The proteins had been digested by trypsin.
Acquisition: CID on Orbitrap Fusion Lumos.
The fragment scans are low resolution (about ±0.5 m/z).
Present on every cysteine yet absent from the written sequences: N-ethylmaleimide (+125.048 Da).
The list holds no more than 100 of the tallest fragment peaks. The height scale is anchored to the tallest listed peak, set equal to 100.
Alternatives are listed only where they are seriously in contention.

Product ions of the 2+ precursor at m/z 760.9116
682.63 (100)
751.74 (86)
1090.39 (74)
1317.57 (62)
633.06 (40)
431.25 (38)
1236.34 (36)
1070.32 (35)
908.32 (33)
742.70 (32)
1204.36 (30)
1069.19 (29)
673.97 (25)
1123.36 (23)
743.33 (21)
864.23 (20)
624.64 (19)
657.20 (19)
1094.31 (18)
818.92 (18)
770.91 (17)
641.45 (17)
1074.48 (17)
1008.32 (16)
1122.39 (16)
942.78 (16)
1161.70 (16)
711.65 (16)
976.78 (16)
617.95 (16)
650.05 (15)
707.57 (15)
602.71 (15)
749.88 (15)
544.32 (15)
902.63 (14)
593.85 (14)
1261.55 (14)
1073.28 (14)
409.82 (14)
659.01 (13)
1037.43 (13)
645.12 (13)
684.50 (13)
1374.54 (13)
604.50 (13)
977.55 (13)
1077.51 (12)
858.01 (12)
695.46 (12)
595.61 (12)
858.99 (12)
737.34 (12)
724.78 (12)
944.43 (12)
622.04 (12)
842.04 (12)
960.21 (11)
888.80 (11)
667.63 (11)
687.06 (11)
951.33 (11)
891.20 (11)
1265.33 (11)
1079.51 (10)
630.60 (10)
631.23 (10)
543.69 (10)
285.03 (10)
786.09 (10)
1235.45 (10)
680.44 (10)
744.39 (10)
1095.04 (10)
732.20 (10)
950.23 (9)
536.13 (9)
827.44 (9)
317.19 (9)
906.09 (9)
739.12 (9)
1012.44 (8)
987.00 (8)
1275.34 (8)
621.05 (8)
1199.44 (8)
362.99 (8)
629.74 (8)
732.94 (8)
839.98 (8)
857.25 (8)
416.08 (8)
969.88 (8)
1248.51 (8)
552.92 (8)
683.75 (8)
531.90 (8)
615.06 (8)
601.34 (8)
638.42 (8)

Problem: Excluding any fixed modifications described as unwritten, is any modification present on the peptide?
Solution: Nope.

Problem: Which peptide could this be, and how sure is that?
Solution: GVVGNGEHNLINIGK
Match probability: 0.99

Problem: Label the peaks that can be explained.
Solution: 285.03 [a4], 317.19 [y3], 431.25 [y4], 544.32 [y5], 633.06 [y12 2+], 657.20 [y6], 682.63 [y13 2+], 732.20 [b8-H2O or y14 2+], 751.74 [parent-H2O 2+], 864.23 [b9], 908.32 [y8], 960.21 [b10-NH3], 1037.43 [y9], 1073.28 [b11-NH3], 1090.39 [b11], 1094.31 [y10], 1204.36 [b12], 1248.51 [y12-NH3], 1265.33 [y12], 1317.57 [b13], 1374.54 [b14]